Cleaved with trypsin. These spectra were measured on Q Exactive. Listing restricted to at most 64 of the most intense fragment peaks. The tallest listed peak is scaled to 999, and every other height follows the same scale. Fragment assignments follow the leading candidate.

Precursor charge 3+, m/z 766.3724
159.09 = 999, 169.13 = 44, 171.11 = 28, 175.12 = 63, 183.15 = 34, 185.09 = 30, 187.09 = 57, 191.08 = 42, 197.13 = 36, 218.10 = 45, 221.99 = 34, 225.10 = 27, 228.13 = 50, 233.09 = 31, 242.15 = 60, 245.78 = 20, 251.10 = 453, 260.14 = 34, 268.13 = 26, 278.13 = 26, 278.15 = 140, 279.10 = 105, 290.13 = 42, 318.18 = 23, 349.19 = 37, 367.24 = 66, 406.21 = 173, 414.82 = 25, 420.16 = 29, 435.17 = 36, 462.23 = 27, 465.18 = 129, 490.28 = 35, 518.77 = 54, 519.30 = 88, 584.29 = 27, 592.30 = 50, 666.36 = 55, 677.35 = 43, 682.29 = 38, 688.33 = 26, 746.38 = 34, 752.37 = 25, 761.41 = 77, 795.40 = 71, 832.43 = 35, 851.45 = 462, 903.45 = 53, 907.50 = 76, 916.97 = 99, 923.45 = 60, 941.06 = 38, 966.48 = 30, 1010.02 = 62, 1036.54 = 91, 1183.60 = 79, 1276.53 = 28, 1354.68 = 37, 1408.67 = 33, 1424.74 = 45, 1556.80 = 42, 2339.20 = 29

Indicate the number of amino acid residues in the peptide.
Residue count: 20.

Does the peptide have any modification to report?
None.

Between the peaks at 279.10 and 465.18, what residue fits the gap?
Delta = 186.08; match: tryptophan (W) (residue mass 186.08).

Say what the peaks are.
- 159.09: immonium W
- 171.11: int. LG
- 242.15: int. GAL
- 251.10: a2
- 260.14: y2-H2O
- 278.15: y2
- 279.10: b2
- 318.18: int. FLG
- 349.19: y3
- 367.24: int. PLR
- 406.21: y4
- 465.18: b3
- 519.30: y5
- 666.36: y6
- 746.38: y14 2+
- 851.45: y16 2+
- 907.50: y9
- 916.97: y17 2+
- 1010.02: y18 2+

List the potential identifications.
DYWMPLRPESDGALFLGAMK
Assignment confidence: firm, 99%

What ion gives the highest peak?
The peak at m/z 159.09 is immonium W: the immonium ion of tryptophan.

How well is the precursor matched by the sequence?
Error -2.9 ppm vs. calculated m/z 766.3746.

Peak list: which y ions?
y2, y3, y4, y5, y6, y9, y14, y16, y17 and y18.